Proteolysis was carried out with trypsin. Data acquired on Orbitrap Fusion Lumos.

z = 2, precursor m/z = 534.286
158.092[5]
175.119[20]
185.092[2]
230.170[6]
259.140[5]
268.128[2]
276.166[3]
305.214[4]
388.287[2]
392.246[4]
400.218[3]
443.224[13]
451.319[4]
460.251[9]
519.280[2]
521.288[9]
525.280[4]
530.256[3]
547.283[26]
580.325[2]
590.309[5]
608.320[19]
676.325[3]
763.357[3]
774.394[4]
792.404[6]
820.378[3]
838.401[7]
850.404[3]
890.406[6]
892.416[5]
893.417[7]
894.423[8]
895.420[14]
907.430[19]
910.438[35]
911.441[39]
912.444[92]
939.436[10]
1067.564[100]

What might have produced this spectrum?
1. [+304.2071]-SESPSTR [99%]

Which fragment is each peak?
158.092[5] [y1-NH3]
175.119[20] [y1]
185.092[2] [?]
230.170[6] [?]
259.140[5] [y2-NH3]
268.128[2] [?]
276.166[3] [y2]
305.214[4] [whole tag]
388.287[2] [?]
392.246[4] [b1]
400.218[3] [?]
443.224[13] [y4-NH3]
451.319[4] [?]
460.251[9] [y4]
519.280[2] [?]
521.288[9] [b2]
525.280[4] [prec-H2O++]
530.256[3] [y5-NH3]
547.283[26] [y5]
580.325[2] [a3]
590.309[5] [b3-H2O]
608.320[19] [b3]
676.325[3] [y6]
763.357[3] [?]
774.394[4] [b5-H2O]
792.404[6] [b5]
820.378[3] [?]
838.401[7] [?]
850.404[3] [?]
890.406[6] [?]
892.416[5] [?]
893.417[7] [?]
894.423[8] [?]
895.420[14] [?]
907.430[19] [?]
910.438[35] [?]
911.441[39] [?]
912.444[92] [?]
939.436[10] [?]
1067.564[100] [prec]

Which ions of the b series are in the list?
b1, b2, b3 and b5.

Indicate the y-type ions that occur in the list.
y1, y2, y4, y5 and y6.

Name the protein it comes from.
Scaffold attachment factor B1 (Safb, D3YXK2), residues 296 to 302; it is shared, with other genes numbering 2.

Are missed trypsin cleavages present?
No missed cleavages.